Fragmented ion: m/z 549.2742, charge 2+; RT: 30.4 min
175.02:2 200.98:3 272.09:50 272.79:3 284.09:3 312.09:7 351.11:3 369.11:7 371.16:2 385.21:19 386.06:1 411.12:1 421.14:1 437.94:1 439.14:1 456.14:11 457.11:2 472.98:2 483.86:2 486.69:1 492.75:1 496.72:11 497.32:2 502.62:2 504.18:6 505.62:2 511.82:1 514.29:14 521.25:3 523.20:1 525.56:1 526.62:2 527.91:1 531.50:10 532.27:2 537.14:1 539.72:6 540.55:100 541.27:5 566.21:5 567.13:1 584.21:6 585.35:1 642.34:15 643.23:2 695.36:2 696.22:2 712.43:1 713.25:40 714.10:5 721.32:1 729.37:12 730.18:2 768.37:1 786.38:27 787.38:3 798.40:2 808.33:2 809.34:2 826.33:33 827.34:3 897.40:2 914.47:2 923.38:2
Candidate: ELQPM(+15.99)NPPR
Certainty: tentative
Could also be: none found
Peak labels:
272.09,y2 +PR
369.11,y3 +P
729.37,b6
826.33,b7 +P
923.38,b8 +P
351.11,y3-H2O
809.34,b7-NH3
798.40,a7
540.55,parent-H2O++
730.18,b6 isotope
827.34,b7 isotope

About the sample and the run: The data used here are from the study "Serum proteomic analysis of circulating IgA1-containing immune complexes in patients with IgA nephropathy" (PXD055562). The analysed material came from Homo sapiens. The study asks which serum proteins travel with IgA1 in circulating immune complexes in IgA nephropathy. Serum IgA1 from patients and healthy controls was purified and separated by size exclusion chromatography into three molecular forms: immune complexes, polymeric IgA1 and monomeric IgA1. Each form was proteolytically digested and its proteome profiled by LC-MS. Digest: trypsin. The mass spectrometer used for acquisition was LTQ Orbitrap Velos. Fragment masses are of low resolution, good to about 0.5 m/z.